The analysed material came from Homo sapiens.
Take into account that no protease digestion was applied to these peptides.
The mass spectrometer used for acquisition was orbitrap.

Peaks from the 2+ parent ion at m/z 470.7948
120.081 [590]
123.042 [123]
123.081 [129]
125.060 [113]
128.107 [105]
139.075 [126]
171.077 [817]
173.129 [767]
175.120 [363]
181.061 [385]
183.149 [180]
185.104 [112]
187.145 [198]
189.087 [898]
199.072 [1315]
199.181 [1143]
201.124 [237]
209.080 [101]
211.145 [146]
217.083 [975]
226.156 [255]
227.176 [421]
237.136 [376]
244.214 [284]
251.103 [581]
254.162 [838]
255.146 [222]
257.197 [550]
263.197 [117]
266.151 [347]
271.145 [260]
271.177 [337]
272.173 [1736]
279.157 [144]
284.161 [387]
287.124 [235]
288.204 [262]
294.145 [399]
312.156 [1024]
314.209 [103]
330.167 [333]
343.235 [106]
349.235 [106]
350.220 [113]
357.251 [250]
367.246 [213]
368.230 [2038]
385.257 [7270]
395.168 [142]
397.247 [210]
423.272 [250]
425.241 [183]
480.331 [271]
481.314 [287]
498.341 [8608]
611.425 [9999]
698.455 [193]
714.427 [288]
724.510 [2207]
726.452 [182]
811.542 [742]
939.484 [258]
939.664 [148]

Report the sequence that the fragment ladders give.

The precursor at m/z 470.7948 with charge 2+ has a neutral mass of 939.575 Da.

y series (read from the C-terminus; start 19.018, water plus a proton):
y2 288.204: +269.186 = maybe L/I + R; order not shown
y3 385.257: +97.053 = P
y4 498.341: +113.084 = L/I
y5 611.425: +113.084 = L/I
y6 724.510: +113.085 = L/I
y7 811.542: +87.032 = S
Whole peptide (MH+) minus the last y ion: 129.04 = E

b ions, from the N-terminus, starting at a proton (1.007):
b2 217.083: +216.076 = maybe C + L/I, or D + T, or E + S; order not shown
b3 330.167: +113.084 = L/I

Partial sequence: ESLLLP(269.186 Da). Read L as L or I.

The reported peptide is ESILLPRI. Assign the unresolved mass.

RI weighs 269.185, for the gap of 269.186.
Whole peptide: calculated 939.575 Da, measured 939.575.

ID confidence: 99%
Marked peaks: 173.129 is int SI-CO | 183.149 is int LP-CO | 189.087 is a2 | 199.072 is b2-H2O | 199.181 is int IL-CO | 201.124 is int SI | 211.145 is int LP | 217.083 is b2 | 227.176 is int IL | 254.162 is int PR | 271.177 is y2-NH3 | 288.204 is y2 | 312.156 is b3-H2O | 314.209 is int SIL | 330.167 is b3 | 367.246 is y3-H2O | 368.230 is y3-NH3 | 385.257 is y3 | 425.241 is b4-H2O | 480.331 is y4-H2O | 481.314 is y4-NH3 | 498.341 is y4 | 611.425 is y5 | 724.510 is y6 | 811.542 is y7